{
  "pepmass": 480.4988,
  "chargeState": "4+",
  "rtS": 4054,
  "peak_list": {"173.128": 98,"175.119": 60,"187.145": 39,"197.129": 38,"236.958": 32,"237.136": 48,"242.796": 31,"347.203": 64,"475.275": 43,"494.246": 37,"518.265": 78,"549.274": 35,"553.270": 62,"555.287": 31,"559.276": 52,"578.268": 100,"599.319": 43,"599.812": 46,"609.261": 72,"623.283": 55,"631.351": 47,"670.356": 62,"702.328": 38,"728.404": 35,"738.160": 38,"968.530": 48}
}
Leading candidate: VHQDEITQLSHLGQGTR
ID confidence: high, 90%
Could also be: none
PTMs: none
Monoisotopic mass: 1917.9657 Da
Intensity explained: 30%
Cleavages seen: 7 of 16
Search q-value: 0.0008
Protein match: Non-receptor tyrosine-protein kinase TYK2 (Tyk2, Q9R117)
Position in protein: 584-600
Organism: Mus musculus
Labelled peaks:
m/z 175.119: y1+ +R
m/z 518.265: y5+
m/z 631.351: y6+ +L
m/z 968.530: y9+ +LSH
m/z 599.319: y11++ +TQ
m/z 237.136: b2+ +VH
m/z 609.261: b5+ +QDE

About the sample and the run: Species: Mus musculus. The protein sample was treated with trypsin for digestion. Instrument: Orbitrap Exploris 480 (fragmentation by HCD).